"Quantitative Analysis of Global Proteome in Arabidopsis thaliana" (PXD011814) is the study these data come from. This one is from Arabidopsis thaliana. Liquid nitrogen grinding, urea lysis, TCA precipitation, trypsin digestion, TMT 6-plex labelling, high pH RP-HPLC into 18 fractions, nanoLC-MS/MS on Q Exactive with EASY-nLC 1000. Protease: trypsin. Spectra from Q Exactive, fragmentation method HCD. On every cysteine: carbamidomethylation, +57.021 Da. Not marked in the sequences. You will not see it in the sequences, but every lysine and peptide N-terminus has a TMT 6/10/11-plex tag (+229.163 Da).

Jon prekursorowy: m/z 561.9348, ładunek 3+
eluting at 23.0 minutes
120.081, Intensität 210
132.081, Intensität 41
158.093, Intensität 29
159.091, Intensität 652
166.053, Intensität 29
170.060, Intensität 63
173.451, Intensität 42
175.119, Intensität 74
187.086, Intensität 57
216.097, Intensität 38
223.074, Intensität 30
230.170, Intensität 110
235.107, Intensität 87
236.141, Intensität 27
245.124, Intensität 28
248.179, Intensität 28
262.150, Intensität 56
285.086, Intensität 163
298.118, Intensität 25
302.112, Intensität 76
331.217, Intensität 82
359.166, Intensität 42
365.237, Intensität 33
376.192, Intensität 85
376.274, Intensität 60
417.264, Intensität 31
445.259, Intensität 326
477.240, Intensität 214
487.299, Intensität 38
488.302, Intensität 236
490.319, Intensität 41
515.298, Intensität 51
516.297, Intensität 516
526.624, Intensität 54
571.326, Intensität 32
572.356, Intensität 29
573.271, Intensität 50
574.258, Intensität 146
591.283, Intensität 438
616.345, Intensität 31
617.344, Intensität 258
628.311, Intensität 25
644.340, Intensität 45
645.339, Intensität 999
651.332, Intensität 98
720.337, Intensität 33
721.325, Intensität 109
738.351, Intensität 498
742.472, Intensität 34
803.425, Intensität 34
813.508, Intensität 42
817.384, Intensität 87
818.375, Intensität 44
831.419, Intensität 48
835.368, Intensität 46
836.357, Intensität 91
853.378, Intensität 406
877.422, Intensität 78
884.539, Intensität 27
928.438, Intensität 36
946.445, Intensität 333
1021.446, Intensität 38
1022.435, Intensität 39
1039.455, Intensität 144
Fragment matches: 175.119 = y1 +R; 262.150 = y2 +S; 376.192 = y3 +N; 477.240 = y4 +T; 591.283 = y5 +N; 738.351 = y6 +F; 853.378 = y7 +D; 1039.455 = y8 +W; 331.217 = b1 +T; 445.259 = b2 +N; 516.297 = b3 +A; 645.339 = b4 +E; 831.419 = b5 +W; 946.445 = b6 +D; 158.093 = y1-NH3; 245.124 = y2-NH3; 359.166 = y3-NH3; 573.271 = y5-H2O; 574.258 = y5-NH3; 720.337 = y6-H2O; 721.325 = y6-NH3; 835.368 = y7-H2O; 836.357 = y7-NH3; 1021.446 = y8-H2O; 1022.435 = y8-NH3; 628.311 = b4-NH3; 928.438 = b6-H2O; 417.264 = a2; 488.302 = a3; 617.344 = a4; 803.425 = a5; 216.097 = int NT; 302.112 = int WD; 120.081 = Imm-F; 159.091 = Imm-W; 230.170 = intact tag
Leading candidate: TNAEWDFNTNSR
Match probability: 0.99
Mods: only the fixed ones | Calculated monoisotopic mass: 1682.7852 Da | Mass error: -1.5 ppm | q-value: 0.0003 | Order not fixed by the main ion series: none